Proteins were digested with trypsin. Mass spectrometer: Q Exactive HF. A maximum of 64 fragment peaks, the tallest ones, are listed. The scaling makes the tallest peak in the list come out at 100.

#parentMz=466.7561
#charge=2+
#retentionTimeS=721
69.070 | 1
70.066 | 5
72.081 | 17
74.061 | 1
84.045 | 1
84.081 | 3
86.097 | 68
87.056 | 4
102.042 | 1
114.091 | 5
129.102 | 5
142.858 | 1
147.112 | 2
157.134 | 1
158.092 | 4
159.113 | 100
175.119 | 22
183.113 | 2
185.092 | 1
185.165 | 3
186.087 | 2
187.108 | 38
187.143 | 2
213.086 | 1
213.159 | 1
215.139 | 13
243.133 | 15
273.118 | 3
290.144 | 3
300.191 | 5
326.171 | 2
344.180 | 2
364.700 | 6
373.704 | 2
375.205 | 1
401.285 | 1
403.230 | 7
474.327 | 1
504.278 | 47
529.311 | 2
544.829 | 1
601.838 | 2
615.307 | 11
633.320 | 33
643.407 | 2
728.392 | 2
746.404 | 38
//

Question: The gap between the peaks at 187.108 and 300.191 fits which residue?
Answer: That is a gap of 113.083, so it matches leucine or isoleucine (L/I) (residue mass 113.084).

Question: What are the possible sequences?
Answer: SVIETIDR
ID confidence: secure

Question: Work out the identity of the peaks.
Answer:
159.113: a2
86.097: imm(L/I)
504.278: y4
187.108: b2
746.404: y6
633.320: y5
175.119: y1
72.081: imm(V)
243.133: internal-IE
215.139: internal-TI
615.307: y5-H2O
403.230: y3
364.700: y6-H2O++
300.191: b3
158.092: y1-NH3
290.144: y2
273.118: y2-NH3
185.165: internal-VI-CO
344.180: internal-IET
326.171: internal-IET-H2O
373.704: y6++
728.392: y6-H2O
187.143: internal-TI-CO
74.061: imm(T)
84.045: imm(E-H2O)
213.159: internal-VI

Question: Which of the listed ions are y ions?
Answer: y1, y2, y3, y4, y5 and y6.

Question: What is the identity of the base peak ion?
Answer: At m/z 159.113 the ion is a2, which denotes the first 2 residues (SV), charge 1+, minus CO.